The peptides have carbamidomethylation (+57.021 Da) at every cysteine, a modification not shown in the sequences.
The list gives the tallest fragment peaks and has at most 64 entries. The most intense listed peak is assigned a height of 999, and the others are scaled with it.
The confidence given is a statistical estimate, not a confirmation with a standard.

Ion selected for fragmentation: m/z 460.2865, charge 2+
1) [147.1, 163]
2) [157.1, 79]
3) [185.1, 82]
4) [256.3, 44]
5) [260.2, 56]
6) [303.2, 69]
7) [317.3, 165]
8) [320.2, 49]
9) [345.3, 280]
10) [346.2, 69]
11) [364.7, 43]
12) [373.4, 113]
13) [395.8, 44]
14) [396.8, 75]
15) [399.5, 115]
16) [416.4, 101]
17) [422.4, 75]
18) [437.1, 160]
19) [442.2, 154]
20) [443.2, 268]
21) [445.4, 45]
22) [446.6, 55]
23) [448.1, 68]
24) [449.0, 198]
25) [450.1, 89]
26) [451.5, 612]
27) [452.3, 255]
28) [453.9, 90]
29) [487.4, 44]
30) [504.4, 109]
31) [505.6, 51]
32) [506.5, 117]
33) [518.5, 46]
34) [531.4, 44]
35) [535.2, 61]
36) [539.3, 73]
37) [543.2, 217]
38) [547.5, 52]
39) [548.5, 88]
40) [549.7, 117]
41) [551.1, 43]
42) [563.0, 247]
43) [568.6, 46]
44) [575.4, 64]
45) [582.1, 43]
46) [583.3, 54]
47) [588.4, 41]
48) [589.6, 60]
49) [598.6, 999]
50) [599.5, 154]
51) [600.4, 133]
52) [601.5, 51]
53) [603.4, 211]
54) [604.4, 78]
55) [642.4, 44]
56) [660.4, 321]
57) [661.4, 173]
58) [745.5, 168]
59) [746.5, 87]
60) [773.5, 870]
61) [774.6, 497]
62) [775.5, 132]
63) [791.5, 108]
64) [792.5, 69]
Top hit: YRLAVGLK
Assignment confidence: confident, 99%
Alternatives: none close
Modified residues: none | Molecular formula: C43H74N12O10 | Calculated mass: 918.5651 Da | Share of listed intensity explained: 43% | Bonds covered: 5 of 7
Assigned peaks:
y1 +K: 147.1
y2 +L: 260.2
y3 +G: 317.3
y4 +V: 416.4
y6 +LA: 600.4
b2 +YR: 320.2
b4 +LA: 504.4
b5 +V: 603.4
b6 +G: 660.4
b7 +L: 773.5
y6-NH3: 583.3
b2-NH3: 303.2
b6-H2O: 642.4
a5: 575.4
a7: 745.5
prec-H2O^2: 451.5
y6 M+1: 601.5
b5 M+1: 604.4
b6 M+1: 661.4
b7 M+1: 774.6

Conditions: The biological material was derived from Chlamydomonas reinhardtii. Sample details: run type: fraction series; strain: UTEX 2337 (cell wall-less); material: whole cells; extract: nuclear extract (CelLytic PN kit); method: size exclusion fractionation (BioSep-SEC-s4000), Orbitrap Fusion; fraction: 34. Proteins were proteolysed with trypsin. Fragment m/z values are accurate only to about 0.5.